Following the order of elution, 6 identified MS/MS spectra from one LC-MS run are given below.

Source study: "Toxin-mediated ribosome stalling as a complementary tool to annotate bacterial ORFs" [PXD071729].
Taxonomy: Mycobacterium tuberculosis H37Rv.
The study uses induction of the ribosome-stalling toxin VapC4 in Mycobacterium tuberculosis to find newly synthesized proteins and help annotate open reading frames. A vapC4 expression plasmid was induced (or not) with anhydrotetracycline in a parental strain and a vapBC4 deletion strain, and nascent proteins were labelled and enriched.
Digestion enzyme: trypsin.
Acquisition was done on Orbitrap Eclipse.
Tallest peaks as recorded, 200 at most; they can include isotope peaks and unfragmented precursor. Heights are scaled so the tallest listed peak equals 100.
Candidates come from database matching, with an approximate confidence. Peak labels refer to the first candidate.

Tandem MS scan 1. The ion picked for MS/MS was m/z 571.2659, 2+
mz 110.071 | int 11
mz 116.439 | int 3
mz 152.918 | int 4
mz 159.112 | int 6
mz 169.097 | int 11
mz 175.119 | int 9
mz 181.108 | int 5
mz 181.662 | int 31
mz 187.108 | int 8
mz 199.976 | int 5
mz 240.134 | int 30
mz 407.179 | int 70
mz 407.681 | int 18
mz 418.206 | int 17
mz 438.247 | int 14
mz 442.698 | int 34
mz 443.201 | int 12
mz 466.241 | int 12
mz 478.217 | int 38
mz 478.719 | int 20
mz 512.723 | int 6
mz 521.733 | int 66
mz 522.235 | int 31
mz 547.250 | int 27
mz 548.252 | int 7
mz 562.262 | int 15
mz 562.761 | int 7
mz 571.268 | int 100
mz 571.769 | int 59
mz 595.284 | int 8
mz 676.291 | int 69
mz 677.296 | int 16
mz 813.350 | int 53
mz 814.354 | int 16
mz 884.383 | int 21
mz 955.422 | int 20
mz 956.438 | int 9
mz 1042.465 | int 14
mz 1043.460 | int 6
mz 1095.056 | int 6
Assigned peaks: 175.119 [y1], 418.206 [y4], 547.250 [y5], 676.291 [y6], 813.350 [y7], 407.179 [y7^2+], 884.383 [y8], 442.698 [y8^2+], 955.422 [y9], 478.217 [y9^2+], 1042.465 [y10], 521.733 [y10^2+], 187.108 [b2], 466.241 [b5], 595.284 [b6], 512.723 [y10-H2O^2+], 169.097 [b2-H2O], 240.134 [b3-H2O], 159.112 [a2], 438.247 [a5], 562.262 [precursor-H2O^2+], 571.268 [precursor^2+], 110.071 [imm. H], 407.681 [y7^2+ 13C], 443.201 [y8^2+ 13C], 478.719 [y9^2+ 13C], 522.235 [y10^2+ 13C], 548.252 [y5 13C], 562.761 [precursor-H2O^2+ 13C], 571.769 [precursor^2+ 13C], 677.296 [y6 13C], 814.354 [y7 13C], 1043.460 [y10 13C]
Best match: VSAAHEEGGER
Certainty: near certain
Calculated monoisotopic mass: 1140.5160 Da; Backbone bonds with an ion: 8 of 10; Protein: Glutamate synthase [NADPH] small chain (gltD, P9WN19); Protein positions: 342-352

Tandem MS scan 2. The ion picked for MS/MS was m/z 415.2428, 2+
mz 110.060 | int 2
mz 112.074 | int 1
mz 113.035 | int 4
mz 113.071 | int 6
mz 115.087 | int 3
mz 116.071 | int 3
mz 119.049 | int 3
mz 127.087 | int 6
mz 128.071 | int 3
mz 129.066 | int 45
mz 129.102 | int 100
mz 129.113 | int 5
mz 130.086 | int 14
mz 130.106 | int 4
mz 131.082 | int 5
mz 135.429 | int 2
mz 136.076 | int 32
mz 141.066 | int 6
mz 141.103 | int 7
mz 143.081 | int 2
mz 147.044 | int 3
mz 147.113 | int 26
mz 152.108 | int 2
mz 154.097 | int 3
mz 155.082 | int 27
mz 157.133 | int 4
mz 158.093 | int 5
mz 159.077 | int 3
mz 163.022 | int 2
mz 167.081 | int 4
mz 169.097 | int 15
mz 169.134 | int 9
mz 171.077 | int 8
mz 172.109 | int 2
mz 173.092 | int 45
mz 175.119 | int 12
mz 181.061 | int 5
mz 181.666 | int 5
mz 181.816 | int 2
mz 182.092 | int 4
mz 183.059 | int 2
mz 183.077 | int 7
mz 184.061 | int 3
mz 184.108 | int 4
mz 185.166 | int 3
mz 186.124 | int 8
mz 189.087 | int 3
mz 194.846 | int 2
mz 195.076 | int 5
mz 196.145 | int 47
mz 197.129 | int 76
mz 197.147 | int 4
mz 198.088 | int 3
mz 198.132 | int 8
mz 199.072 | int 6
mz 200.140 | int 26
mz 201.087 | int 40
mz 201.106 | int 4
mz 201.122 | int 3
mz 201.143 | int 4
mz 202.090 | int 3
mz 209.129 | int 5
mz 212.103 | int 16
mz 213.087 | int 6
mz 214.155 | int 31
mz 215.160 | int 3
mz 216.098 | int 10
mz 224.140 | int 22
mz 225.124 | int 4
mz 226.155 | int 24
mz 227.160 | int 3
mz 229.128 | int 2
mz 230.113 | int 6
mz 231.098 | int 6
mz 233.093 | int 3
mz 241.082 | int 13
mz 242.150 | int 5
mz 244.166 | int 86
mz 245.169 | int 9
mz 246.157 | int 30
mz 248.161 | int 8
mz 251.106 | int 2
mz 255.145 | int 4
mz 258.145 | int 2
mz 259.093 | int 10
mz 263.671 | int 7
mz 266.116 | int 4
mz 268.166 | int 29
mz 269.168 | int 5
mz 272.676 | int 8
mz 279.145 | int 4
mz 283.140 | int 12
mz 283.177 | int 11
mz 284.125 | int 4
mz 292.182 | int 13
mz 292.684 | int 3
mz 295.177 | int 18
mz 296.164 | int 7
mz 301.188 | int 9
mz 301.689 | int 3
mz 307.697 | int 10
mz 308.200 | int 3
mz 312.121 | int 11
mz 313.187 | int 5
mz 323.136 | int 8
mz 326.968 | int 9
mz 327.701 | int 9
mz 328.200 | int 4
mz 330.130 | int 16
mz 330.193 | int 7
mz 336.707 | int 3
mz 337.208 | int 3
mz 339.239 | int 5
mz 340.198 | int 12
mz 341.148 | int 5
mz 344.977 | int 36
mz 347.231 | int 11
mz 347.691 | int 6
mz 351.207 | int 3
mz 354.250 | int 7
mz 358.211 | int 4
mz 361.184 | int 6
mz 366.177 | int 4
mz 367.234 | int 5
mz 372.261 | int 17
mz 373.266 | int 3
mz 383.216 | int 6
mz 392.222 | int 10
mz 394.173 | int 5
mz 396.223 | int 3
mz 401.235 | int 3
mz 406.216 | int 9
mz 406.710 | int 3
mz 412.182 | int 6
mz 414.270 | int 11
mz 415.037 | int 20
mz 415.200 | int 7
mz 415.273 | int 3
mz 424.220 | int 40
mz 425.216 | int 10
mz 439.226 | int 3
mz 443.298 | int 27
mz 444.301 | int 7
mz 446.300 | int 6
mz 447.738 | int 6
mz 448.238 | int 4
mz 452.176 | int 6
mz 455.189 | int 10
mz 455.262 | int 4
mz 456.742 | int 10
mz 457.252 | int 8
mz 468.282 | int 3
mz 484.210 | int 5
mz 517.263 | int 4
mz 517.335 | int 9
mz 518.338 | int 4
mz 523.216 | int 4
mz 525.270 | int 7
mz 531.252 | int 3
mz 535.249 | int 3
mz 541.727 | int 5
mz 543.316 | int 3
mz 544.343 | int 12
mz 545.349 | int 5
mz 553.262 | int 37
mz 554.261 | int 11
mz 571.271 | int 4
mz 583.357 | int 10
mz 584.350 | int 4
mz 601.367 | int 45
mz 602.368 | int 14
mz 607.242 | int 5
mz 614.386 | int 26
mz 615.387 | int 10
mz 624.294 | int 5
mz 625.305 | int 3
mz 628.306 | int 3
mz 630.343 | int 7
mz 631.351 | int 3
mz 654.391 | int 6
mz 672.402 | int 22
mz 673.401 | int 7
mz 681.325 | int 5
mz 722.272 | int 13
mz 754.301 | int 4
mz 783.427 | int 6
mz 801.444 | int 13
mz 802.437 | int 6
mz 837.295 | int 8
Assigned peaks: 147.113 [y1], 248.161 [y2], 347.231 [y3], 446.300 [y4], 517.335 [y5], 614.386 [y6], 307.697 [y6^2+], 216.098 [b2], 129.102 [y1-H2O], 130.086 [y1-NH3], 198.088 [b2-H2O], 199.072 [b2-NH3], 366.177 [b4-H2O], 130.106 [y1-H2O 13C], 308.200 [y6^2+ 13C], 518.338 [y5 13C], 615.387 [y6 13C]
Best match: TNPAVVTK
Certainty: very likely
Calculated monoisotopic mass: 828.4705 Da; Backbone bonds with an ion: 6 of 7; Protein: Probable oxidoreductase (Rv2776c, O86347); Protein positions: 4-11
Likely interfering peptide: QIAEEAGTAKPK (3+), giving 242.150 [b2], 244.166 [y2], 313.187 [b3], 372.261 [y3], 443.298 [y4], 544.343 [y5], 571.271 [b5], 601.367 [y6], 672.402 [y7], 801.444 [y8]

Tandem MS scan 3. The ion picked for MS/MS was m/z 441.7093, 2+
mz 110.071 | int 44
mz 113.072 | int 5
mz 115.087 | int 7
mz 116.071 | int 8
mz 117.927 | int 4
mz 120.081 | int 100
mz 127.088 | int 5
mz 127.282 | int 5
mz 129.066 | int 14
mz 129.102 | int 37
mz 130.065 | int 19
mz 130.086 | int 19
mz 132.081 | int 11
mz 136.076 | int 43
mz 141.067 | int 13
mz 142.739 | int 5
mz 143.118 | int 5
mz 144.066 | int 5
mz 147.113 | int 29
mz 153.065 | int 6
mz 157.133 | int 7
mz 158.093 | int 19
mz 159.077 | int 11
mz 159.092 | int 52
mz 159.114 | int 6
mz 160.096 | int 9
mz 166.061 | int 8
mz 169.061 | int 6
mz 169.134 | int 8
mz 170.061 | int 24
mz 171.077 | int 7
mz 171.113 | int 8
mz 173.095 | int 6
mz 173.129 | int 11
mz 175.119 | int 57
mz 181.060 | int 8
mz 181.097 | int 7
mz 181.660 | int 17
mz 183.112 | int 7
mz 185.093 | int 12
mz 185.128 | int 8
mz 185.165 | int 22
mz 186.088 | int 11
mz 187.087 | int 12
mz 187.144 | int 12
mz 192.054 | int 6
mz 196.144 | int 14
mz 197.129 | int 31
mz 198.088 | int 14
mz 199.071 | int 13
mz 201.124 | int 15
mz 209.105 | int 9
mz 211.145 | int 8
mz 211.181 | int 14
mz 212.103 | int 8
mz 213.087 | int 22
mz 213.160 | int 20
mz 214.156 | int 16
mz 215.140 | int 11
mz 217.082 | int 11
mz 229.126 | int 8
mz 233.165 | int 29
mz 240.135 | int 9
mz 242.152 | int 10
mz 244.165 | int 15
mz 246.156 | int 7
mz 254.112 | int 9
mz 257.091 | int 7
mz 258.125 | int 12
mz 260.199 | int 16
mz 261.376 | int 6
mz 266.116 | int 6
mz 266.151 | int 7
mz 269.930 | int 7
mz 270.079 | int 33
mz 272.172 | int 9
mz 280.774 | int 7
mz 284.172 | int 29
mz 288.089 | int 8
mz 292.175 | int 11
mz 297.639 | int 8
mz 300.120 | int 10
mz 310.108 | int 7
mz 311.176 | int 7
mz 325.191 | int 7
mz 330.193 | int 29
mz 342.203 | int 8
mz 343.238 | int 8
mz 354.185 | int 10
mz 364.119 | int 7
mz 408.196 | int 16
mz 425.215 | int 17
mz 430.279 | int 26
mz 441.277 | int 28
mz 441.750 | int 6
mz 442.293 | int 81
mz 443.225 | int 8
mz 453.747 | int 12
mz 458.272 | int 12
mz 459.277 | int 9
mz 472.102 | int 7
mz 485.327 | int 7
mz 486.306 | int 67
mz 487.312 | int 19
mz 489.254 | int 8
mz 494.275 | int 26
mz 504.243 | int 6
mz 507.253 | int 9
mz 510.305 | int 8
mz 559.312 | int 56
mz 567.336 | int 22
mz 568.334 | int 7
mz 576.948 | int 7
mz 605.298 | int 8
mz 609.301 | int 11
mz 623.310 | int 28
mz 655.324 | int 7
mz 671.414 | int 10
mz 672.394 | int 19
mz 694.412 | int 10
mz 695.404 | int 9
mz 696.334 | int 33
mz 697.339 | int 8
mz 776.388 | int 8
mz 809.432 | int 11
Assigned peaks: 175.119 [y1], 246.156 [y2], 494.275 [y4], 609.301 [y5], 696.334 [y6], 158.093 [y1-NH3], 120.081 [imm. F], 159.092 [imm. W], 160.096 [imm. W 13C], 697.339 [y6 13C]
Best match: WSDTFAR
Certainty: near certain
Calculated monoisotopic mass: 881.4032 Da; Backbone bonds with an ion: 5 of 6; Protein: site-specific DNA-methyltransferase (adenine-specific) (hsdM, O33298); Protein positions: 285-291

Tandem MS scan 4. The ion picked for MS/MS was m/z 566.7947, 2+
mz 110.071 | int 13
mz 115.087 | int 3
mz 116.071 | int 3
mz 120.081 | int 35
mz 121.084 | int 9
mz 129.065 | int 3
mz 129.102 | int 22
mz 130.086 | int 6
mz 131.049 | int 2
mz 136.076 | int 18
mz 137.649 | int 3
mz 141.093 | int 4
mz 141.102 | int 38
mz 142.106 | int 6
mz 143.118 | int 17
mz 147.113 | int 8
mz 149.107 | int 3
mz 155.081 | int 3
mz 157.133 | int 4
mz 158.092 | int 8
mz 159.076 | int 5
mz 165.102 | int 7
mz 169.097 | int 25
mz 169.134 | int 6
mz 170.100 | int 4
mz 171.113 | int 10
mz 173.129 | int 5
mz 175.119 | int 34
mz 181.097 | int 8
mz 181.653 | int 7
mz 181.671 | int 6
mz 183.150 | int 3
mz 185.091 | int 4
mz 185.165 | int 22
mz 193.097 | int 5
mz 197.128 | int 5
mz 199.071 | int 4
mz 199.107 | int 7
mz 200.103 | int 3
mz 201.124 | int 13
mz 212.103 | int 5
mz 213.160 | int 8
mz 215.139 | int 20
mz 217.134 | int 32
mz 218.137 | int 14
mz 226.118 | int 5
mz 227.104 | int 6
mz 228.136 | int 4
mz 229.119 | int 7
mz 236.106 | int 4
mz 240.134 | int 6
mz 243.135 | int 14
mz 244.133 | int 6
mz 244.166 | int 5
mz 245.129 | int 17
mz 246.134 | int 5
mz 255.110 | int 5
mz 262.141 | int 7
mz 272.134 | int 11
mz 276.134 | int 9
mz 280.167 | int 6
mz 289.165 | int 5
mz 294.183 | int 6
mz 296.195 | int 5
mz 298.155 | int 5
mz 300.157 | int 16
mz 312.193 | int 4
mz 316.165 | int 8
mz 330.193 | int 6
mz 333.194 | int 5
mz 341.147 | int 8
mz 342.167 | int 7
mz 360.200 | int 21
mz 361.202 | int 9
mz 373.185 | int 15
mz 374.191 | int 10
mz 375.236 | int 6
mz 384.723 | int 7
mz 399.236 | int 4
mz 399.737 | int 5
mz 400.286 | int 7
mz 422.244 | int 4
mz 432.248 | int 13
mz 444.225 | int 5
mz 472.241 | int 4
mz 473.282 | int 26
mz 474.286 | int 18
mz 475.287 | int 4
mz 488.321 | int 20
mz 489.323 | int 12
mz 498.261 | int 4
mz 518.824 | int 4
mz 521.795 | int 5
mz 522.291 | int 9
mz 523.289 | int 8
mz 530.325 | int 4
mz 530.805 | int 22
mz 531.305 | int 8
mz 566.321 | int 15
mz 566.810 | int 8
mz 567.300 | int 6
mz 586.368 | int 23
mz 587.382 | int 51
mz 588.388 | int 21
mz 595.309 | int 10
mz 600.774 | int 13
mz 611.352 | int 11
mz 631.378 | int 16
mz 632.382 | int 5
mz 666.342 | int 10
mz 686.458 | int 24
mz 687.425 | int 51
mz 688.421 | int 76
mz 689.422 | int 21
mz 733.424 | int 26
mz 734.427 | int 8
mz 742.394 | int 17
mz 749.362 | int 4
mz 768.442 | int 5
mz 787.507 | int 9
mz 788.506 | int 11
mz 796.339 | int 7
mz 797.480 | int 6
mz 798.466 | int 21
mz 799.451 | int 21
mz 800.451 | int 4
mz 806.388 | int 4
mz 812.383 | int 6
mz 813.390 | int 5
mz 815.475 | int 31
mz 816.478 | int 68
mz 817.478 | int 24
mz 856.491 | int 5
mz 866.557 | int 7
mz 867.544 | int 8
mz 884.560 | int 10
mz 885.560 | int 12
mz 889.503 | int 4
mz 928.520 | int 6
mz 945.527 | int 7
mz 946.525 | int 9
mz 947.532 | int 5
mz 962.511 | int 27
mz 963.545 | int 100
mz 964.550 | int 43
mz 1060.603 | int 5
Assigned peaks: 342.167 [y3], 498.261 [y4], 611.352 [y5], 742.394 [y6], 171.113 [b2], 228.136 [b3], 227.104 [y2-H2O], 444.225 [y7-H2O^2+], 373.185 [b4-H2O], 143.118 [a2], 136.076 [imm. Y]
Best match: GIGYMLRPPE
Certainty: very likely
Calculated monoisotopic mass: 1131.5747 Da; Backbone bonds with an ion: 6 of 9; Protein: Transcriptional regulatory protein TrcR (trcR, L7N689); Protein positions: 248-257
Likely interfering peptide: VEKDPENPTVVLTVR (3+), giving 175.119 [y1], 229.119 [b2], 375.236 [y3], 472.241 [b4], 488.321 [y4], 686.458 [y6], 787.507 [y7], 812.383 [b7], 884.560 [y8]

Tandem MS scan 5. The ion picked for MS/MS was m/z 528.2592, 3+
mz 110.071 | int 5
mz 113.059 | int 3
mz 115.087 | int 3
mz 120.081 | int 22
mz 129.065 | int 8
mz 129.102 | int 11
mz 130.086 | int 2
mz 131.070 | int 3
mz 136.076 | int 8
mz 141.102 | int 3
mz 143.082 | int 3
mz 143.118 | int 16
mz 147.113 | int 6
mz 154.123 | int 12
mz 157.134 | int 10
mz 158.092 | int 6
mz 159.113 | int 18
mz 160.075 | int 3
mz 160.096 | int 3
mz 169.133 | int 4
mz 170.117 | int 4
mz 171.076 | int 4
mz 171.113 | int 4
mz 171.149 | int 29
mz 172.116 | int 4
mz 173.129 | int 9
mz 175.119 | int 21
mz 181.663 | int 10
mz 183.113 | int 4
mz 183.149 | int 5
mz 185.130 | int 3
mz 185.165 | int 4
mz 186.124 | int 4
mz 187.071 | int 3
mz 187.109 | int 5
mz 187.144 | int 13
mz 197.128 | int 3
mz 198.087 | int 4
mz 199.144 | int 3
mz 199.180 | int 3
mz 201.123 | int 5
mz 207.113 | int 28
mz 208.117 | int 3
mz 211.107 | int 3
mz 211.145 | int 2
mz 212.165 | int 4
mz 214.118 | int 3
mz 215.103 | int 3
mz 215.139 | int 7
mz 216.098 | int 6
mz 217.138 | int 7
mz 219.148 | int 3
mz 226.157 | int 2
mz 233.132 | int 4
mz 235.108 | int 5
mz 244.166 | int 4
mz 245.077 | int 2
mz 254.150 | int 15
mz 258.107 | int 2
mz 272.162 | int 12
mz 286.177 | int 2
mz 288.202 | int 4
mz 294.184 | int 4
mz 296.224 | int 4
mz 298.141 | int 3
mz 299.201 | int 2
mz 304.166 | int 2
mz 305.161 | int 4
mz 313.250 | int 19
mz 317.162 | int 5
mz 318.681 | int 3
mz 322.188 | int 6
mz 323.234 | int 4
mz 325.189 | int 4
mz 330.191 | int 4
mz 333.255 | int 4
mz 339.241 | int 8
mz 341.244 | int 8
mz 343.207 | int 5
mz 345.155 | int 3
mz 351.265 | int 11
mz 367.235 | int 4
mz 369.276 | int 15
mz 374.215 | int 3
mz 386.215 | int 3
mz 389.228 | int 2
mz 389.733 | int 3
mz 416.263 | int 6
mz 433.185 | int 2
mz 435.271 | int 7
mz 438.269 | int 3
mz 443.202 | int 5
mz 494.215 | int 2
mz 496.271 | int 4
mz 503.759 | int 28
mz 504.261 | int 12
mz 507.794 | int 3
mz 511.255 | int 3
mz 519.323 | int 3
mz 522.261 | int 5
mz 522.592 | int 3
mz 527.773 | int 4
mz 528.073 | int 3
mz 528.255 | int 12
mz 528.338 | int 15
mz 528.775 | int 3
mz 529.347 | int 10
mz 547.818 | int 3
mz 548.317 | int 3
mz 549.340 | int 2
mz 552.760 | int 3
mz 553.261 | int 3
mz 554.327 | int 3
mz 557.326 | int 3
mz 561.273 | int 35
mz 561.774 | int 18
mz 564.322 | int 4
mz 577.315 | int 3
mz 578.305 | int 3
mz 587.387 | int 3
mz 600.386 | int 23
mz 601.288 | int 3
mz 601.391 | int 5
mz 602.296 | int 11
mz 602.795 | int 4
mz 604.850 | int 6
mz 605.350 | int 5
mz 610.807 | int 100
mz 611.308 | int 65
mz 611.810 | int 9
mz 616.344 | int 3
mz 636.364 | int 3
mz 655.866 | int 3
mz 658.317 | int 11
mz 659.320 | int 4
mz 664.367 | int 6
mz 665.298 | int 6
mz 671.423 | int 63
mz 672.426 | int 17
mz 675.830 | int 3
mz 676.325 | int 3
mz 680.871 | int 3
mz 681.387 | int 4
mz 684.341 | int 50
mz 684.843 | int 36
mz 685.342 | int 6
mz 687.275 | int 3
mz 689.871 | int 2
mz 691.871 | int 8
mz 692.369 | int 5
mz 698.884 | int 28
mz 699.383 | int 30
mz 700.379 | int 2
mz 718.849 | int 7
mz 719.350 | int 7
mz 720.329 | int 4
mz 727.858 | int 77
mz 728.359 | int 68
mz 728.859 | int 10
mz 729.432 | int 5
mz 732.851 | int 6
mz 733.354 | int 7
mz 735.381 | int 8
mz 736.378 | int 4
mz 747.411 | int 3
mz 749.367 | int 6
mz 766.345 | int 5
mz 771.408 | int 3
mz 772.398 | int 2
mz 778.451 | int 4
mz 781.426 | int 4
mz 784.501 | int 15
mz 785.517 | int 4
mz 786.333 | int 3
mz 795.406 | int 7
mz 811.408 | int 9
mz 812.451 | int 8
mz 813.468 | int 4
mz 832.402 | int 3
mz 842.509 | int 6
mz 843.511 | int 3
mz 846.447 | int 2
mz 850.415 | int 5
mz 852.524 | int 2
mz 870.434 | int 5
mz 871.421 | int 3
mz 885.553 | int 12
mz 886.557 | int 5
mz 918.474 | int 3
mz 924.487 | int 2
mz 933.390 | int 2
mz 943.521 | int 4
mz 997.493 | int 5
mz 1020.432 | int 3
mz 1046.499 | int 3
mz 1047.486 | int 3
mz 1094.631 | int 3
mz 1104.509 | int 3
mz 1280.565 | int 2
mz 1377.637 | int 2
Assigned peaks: 175.119 [y1], 322.188 [y2], 435.271 [y3], 564.322 [y4], 735.381 [y6], 850.415 [y7], 503.759 [y8^2+], 561.273 [y9^2+], 610.807 [y10^2+], 684.341 [y11^2+], 727.858 [y12^2+], 129.065 [b2], 216.098 [b3], 733.354 [b7], 158.092 [y1-NH3], 305.161 [y2-NH3], 832.402 [y7-H2O], 1104.509 [y9-NH3], 552.760 [y9-NH3^2+], 602.296 [y10-NH3^2+], 675.830 [y11-NH3^2+], 718.849 [y12-H2O^2+], 719.350 [y12-NH3^2+], 198.087 [b3-H2O], 345.155 [b4-H2O], 522.261 [precursor-H2O^3+], 443.202 [int(RDGN)], 120.081 [imm. F], 504.261 [y8^2+ 13C], 522.592 [precursor-H2O^3+ 13C], 553.261 [y9-NH3^2+ 13C], 561.774 [y9^2+ 13C], 602.795 [y10-NH3^2+ 13C], 611.308 [y10^2+ 13C], 611.810 [y10^2+ 13C2], 676.325 [y11-NH3^2+ 13C], 684.843 [y11^2+ 13C], 685.342 [y11^2+ 13C2], 728.359 [y12^2+ 13C], 728.859 [y12^2+ 13C2]
Best match: GASFVDRDGNELFR
Certainty: near certain
Calculated monoisotopic mass: 1581.7536 Da; Backbone bonds with an ion: 11 of 13; Protein: Uncharacterized protein Rv1260 (Rv1260, P9WM51); Protein positions: 71-84
Likely interfering peptide: GLTIAALQLR (2+), giving 171.113 [b2], 272.162 [b3], 288.202 [y2], 416.263 [y3], 529.347 [y4], 600.386 [y5], 671.423 [y6], 784.501 [y7], 885.553 [y8]

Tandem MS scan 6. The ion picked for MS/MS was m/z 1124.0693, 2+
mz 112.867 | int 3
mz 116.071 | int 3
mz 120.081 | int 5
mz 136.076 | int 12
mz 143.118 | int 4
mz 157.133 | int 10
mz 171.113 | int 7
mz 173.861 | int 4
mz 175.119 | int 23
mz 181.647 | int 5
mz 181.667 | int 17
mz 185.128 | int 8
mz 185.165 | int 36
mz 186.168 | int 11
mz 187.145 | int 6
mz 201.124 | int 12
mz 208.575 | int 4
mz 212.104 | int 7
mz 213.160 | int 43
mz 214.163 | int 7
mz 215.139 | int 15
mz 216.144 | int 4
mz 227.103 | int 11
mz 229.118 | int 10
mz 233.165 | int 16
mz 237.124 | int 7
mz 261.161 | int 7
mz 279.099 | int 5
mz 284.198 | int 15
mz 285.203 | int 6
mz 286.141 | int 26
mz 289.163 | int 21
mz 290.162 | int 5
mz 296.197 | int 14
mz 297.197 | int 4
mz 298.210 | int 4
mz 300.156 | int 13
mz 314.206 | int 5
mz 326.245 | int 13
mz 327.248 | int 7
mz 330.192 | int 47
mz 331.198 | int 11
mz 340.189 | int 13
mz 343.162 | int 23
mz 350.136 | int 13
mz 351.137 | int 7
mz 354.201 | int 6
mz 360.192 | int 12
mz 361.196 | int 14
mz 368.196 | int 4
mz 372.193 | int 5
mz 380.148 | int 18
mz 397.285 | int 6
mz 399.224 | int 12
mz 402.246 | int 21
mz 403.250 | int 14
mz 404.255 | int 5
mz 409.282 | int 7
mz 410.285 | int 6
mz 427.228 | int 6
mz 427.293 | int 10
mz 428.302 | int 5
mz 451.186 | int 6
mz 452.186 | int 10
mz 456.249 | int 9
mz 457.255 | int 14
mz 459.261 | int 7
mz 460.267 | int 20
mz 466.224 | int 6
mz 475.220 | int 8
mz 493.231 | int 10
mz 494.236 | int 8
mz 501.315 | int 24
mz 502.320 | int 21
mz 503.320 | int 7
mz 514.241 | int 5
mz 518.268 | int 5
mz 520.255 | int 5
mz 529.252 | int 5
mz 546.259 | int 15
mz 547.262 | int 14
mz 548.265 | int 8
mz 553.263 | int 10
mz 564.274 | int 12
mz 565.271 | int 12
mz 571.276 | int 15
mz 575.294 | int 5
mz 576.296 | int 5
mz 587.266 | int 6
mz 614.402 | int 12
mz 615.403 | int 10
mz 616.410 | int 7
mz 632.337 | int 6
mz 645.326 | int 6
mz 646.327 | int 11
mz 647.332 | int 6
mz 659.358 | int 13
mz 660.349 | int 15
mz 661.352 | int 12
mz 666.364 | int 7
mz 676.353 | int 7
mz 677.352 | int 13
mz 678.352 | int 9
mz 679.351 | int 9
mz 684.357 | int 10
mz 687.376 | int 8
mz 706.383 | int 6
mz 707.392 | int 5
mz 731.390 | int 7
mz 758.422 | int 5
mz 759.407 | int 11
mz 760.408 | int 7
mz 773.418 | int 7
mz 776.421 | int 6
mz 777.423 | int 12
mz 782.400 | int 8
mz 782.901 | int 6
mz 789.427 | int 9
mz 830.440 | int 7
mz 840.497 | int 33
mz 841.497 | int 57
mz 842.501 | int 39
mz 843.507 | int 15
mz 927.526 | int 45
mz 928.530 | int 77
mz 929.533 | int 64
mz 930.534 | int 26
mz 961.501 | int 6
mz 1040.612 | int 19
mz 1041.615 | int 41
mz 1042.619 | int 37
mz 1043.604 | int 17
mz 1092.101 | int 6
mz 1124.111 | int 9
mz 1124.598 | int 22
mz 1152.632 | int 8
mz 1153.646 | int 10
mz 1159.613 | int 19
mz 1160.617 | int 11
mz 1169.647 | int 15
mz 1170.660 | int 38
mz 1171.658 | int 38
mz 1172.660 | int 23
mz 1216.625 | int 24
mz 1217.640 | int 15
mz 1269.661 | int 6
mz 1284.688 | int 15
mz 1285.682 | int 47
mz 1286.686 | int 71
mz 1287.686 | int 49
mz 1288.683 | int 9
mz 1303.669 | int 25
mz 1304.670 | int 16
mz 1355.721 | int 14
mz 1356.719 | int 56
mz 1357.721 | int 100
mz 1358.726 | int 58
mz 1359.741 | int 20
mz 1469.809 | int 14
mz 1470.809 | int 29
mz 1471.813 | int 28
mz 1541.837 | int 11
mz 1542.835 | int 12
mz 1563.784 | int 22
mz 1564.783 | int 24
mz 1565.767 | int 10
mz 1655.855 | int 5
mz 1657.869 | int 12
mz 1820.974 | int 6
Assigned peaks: 175.119 [y1], 361.196 [y2], 460.267 [y3], 575.294 [y4], 789.427 [y6], 1159.613 [y10], 1216.625 [y11], 1303.669 [y12], 1563.784 [y14], 782.400 [y14^2+], 229.118 [b2], 286.141 [b3], 399.224 [b4], 456.249 [b5], 571.276 [b6], 684.357 [b7], 553.263 [b6-H2O], 201.124 [a2], 136.076 [imm. Y], 782.901 [y14^2+ 13C], 1160.617 [y10 13C], 1304.670 [y12 13C], 1564.783 [y14 13C]
Best match: DIGLGDLPYSGPTTALTDVWR
Certainty: near certain
Calculated monoisotopic mass: 2246.1219 Da; Backbone bonds with an ion: 14 of 20; Protein: Putative HTH-type transcriptional regulator Rv1287 (Rv1287, P9WME3); Protein positions: 92-112
Likely interfering peptide: LVLTYDALADEISPEIVINR (2+), giving 213.160 [b2], 289.163 [y2], 326.245 [b3], 402.246 [y3], 427.293 [b4], 501.315 [y4], 614.402 [y5], 776.421 [b7], 840.497 [y7], 927.526 [y8], 1040.612 [y9], 1284.688 [y11], 1355.721 [y12]